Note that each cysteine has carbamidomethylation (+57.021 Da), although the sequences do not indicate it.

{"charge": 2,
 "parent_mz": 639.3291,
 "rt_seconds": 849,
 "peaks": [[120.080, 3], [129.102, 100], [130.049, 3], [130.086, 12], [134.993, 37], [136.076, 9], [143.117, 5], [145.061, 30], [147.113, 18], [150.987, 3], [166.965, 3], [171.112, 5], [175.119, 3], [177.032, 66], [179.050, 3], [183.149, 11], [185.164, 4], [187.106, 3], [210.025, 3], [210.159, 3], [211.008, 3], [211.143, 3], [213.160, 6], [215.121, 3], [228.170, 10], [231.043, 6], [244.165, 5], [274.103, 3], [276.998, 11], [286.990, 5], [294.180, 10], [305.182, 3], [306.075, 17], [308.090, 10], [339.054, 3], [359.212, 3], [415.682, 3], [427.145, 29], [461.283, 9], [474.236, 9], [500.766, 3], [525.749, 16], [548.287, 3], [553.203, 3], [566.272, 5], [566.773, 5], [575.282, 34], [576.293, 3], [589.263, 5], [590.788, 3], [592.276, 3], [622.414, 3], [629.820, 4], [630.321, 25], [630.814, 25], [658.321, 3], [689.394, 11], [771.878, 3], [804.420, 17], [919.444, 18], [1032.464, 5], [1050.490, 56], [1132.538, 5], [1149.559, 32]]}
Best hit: KVMDDLDRASK, 99%
Chemical formula: C52H92N16O19S
Share of listed intensity explained: 56%
Source protein: Alanine--tRNA ligase, cytoplasmic (AARS1, P49588)
Location: 824-834
Residues the ladder does not order: L6-D7, A9-S10
Peak annotations: 129.102 = y1-H2O | 130.086 = y1-NH3 | 147.113 = y1 | 210.159 = b2-H2O | 211.143 = b2-NH3 | 228.170 = b2 | 305.182 = y3 | 359.212 = b3 | 461.283 = y4 | 474.236 = b4 | 525.749 = y9^2+ | 566.272 = b10^2+ | 566.773 = y10-NH3^2+ | 575.282 = y10^2+ | 589.263 = b5 | 630.321 = prec-H2O^2+ | 630.814 = prec-NH3^2+ | 689.394 = y6 | 804.420 = y7 | 919.444 = y8 | 1032.464 = y9-H2O | 1050.490 = y9 | 1132.538 = y10-NH3 | 1149.559 = y10

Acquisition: Species sampled: Homo sapiens. Sample details: strain: HEK293; material: cells; method: affinity purification LC-MS/MS, Q Exactive. Proteolysis: trypsin. Fragmentation used: HCD.